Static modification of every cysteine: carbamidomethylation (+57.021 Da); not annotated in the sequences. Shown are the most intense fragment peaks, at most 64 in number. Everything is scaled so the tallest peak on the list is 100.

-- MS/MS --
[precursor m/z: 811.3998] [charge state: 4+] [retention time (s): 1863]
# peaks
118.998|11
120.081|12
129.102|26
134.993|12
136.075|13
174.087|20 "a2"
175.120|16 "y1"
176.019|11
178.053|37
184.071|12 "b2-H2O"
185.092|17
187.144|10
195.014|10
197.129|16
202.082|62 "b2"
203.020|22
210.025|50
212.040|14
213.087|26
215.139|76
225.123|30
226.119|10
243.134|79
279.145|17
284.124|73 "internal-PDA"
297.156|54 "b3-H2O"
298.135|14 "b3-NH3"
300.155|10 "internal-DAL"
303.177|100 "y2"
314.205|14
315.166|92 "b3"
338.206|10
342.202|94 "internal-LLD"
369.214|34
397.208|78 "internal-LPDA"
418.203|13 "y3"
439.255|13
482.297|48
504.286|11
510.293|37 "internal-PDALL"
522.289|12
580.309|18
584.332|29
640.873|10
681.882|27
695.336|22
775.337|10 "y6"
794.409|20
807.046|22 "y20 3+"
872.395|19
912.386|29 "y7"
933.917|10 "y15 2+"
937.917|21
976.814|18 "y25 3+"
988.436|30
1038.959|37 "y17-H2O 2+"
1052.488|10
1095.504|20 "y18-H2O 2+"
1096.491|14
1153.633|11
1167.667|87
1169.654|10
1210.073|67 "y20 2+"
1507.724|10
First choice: NSLPDALLPNLLDRTPNEEIDHQNDDQR (90%)
Modifications: none
Calculated mass: 3241.5600 Da
Intensity explained: 48%
Bonds covered: 9 of 27
Precursor neutral mass: 3241.570 Da
Residues the ladder does not order: N1-S2, P4-L8, P9-D13, R14-D21, Q23-D25

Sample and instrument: The specimen is from Mus musculus. Experimental condition: strain: C57BL/6; material: testis lysate; treatment: anti-TSSK2 immunoprecipitation; extract: co-immunoprecipitation on Protein G beads. The digesting enzyme was trypsin. Instrument and fragmentation method: Q Exactive HF, HCD.